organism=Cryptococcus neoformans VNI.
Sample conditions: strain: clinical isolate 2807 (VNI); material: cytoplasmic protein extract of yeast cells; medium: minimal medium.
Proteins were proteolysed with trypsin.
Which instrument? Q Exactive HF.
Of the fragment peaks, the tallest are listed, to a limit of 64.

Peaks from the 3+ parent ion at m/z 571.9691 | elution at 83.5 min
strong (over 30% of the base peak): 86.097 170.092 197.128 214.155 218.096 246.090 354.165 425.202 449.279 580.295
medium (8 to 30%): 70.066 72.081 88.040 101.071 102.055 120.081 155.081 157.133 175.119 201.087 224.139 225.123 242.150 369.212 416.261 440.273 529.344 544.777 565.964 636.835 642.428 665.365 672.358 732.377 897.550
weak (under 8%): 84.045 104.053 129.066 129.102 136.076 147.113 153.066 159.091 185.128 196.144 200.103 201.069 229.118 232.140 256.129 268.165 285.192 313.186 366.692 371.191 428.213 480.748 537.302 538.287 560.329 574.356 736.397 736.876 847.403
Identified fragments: 175.12: y1 | 560.33: y4 | 732.38: y6 | 366.69: y6^2 | 847.40: y7 | 480.75: y8^2 | 544.78: y10^2 | 580.30: y11^2 | 636.84: y12^2 | 672.36: y13^2 | 736.88: y14^2 | 242.15: b2 | 371.19: b3 | 224.14: b2-18 | 225.12: b2-17 | 354.17: b3-17 | 425.20: b4-17 | 537.30: b5-18 | 538.29: b5-17 | 665.37: b7-18 | 736.40: b8-18 | 101.07: a1 | 214.16: a2 | 565.96: prec-18^3 | 129.07: int. AG | 157.13: int. AI-28 | 185.13: int. AI | 200.10: int. AGA | 201.09: int. EA | 229.12: int. ID | 313.19: int. AIAG | 84.05: imm E-18 | 86.10: imm L/I | 88.04: imm D | 102.06: imm E | 159.09: imm W
Possible identities:
1. QLEAIAGAIDGDAWKR (99%)
Elemental formula: C75H120N22O24
Calculated mass: 1712.8846 Da
Cleavages seen: 10 of 15
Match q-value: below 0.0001
Looks chimeric with: NMPGTLIALGR (2+, m/z 571.82): 232.14: y2 | 246.09: b2 | 416.26: y4 | 529.34: y5 | 642.43: y6 | 897.55: y9